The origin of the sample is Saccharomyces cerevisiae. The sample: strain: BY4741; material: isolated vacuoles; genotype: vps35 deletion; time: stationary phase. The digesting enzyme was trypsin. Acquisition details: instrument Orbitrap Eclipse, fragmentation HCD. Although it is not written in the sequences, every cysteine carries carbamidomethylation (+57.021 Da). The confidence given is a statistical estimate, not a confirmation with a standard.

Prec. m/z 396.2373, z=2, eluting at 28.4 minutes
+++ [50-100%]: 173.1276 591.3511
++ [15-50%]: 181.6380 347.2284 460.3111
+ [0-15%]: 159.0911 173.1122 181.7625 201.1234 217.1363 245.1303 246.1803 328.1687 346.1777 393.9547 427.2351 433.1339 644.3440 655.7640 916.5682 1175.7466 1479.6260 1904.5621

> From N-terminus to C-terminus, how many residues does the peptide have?
Its length is 7 residues.

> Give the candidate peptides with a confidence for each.
  SLMLTVK, probability 98%

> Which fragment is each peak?
ion	m/z
a2	173.1276
b2	201.1234
int LM-CO	217.1363
int LM	245.1303
y2	246.1803
int MLT-H2O	328.1687
int MLT	346.1777
y3	347.2284
b4-H2O	427.2351
y4	460.3111
y5	591.3511

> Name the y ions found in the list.
y2, y3, y4 and y5.